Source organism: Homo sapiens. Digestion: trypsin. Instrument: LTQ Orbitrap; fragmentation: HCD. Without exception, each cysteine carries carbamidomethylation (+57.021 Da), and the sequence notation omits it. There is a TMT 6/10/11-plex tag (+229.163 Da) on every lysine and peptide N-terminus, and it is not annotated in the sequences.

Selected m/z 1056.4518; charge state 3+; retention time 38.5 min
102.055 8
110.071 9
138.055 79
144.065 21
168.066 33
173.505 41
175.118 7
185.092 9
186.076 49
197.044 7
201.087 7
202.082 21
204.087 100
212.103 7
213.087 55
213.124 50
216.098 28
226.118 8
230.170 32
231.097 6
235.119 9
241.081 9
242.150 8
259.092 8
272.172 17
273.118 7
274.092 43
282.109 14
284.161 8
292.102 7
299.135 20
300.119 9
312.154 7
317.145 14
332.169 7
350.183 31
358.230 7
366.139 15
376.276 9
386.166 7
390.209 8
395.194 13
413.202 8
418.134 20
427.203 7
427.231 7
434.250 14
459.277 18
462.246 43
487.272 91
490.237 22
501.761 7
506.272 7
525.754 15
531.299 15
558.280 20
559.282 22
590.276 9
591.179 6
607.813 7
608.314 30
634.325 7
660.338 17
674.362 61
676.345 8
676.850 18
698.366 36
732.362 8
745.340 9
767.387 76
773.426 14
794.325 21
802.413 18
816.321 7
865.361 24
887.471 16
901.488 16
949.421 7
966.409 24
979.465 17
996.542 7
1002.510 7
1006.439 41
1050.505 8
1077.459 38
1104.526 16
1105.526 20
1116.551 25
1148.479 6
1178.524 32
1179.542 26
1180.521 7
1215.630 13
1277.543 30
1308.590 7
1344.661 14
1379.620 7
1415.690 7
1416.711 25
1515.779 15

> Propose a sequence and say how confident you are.
1. AGEPNS[Phospho]PDAEEANSPDVTAGCDPAGVHPP (confident)

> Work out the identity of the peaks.
213.124 (y2) | 350.183 (y3) | 506.272 (y5) | 674.362 (y7) | 395.194 (y8 2+) | 949.421 (y9) | 1006.439 (y10) | 1178.524 (y12) | 745.340 (y15 2+) | 358.230 (b2) | 487.272 (b3) | 698.366 (b5) | 865.361 (b6) | 1148.479 (b9) | 332.169 (y3-H2O) | 767.387 (b6-H3PO4) | 979.465 (b8-H3PO4) | 1050.505 (b9-H3PO4) | 1179.542 (b10-H3PO4) | 1308.590 (b11-H3PO4) | 1379.620 (b12-H3PO4) | 459.277 (a3) | 226.118 (internal-PAG) | 273.118 (internal-ANS) | 282.109 (internal-SPD-H2O) | 299.135 (internal-NSP) | 300.119 (internal-SPD) | 312.154 (internal-PDV) | 413.202 (internal-PDVT) | 462.246 (internal-PAGVH) | 591.179 (internal-PNS[Phospho]PD) | 102.055 (immonium E) | 110.071 (immonium H) | 230.170 (intact tag)

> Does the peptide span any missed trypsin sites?
No missed sites.

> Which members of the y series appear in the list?
y2, y3, y5, y7, y8, y9, y10, y12 and y15.